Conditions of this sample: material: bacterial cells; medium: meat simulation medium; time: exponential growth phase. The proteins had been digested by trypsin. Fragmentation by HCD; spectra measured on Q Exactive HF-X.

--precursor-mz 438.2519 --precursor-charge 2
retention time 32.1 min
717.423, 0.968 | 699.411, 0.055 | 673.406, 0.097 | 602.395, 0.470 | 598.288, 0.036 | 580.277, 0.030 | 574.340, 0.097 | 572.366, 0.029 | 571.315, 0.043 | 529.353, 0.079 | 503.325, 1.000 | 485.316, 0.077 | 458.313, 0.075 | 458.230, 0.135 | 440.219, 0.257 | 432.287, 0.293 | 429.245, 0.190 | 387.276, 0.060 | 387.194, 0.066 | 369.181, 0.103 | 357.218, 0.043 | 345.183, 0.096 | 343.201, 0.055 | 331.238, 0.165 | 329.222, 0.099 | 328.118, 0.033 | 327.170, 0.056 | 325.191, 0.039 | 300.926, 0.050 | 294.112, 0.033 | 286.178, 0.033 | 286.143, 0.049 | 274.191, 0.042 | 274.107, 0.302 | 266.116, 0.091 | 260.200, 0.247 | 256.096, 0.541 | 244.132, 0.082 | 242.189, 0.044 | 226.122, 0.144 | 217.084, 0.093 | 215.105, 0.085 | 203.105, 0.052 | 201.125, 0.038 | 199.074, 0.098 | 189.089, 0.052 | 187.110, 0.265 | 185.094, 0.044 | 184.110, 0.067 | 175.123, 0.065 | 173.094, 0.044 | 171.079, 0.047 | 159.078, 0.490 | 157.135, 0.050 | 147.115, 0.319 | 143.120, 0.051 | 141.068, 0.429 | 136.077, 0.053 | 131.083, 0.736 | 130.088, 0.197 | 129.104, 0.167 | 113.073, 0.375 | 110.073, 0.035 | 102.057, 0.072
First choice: GTDVATAIK
Probability: 99%
Mods: none; Matched intensity: 76%; Cleavages seen: 7 of 8; Order not shown by the fragments: G1-T2
Assignments: 147.115 (y1 +K), 260.200 (y2 +I), 331.238 (y3 +A), 432.287 (y4 +T), 503.325 (y5 +A), 602.395 (y6 +V), 717.423 (y7 +D), 159.078 (b2 +GT), 274.107 (b3 +D), 129.104 (y1-18), 130.088 (y1-17), 242.189 (y2-18), 485.316 (y5-18), 699.411 (y7-18), 141.068 (b2-18), 256.096 (b3-18), 598.288 (b7-18), 131.083 (a2), 429.245 (parent-18^2), 173.094 (int(AT)), 187.110 (int(DV-28)), 189.089 (int(TD-28)), 199.074 (int(TD-18)), 215.105 (int(DV)), 217.084 (int(TD)), 226.122 (int(ATA-18)), 244.132 (int(ATA)), 286.143 (int(DVA)), 286.178 (int(TAI)), 343.201 (int(VATA)), 357.218 (int(ATAI)), 387.194 (int(TDVA))